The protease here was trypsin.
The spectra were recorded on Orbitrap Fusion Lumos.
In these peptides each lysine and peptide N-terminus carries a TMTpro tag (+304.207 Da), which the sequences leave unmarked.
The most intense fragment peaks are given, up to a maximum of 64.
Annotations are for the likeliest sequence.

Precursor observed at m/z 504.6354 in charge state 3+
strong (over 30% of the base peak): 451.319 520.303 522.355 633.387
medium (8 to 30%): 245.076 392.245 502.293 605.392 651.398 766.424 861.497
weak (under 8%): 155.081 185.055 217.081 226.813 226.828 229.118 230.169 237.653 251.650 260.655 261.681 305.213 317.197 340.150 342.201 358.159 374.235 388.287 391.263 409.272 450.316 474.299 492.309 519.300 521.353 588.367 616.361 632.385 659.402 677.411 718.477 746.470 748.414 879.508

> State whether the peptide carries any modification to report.
No, nothing to report.

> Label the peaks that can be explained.
520.303 b_2; 633.387 b_3; 451.319 y_1; 522.355 y_2; 766.424 y_4; 605.392 a_3; 651.398 y_3; 392.245 b_1; 861.497 b_5; 245.076 int. DE; 502.293 b_2-H2O; 746.470 b_4; 492.309 a_2; 305.213 intact tag; 229.118 int. LD; 217.081 int. DE-CO; 616.361 b_3-NH3; 879.508 y_5; 748.414 y_4-H2O; 261.681 y_2²⁺; 317.197 y_3-H2O²⁺; 342.201 int. ILD; 358.159 int. LDE; 718.477 a_4; 340.150 int. LDE-H2O

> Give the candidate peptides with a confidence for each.
SQILDEAK (near certain, 99%)

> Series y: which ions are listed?
y1, y2, y3, y4 and y5.

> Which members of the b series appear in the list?
b1, b2, b3, b4 and b5.

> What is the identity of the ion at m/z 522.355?
The annotation at m/z 522.355 is y_2, which stands for the last 2 residues (AK), charge 1+.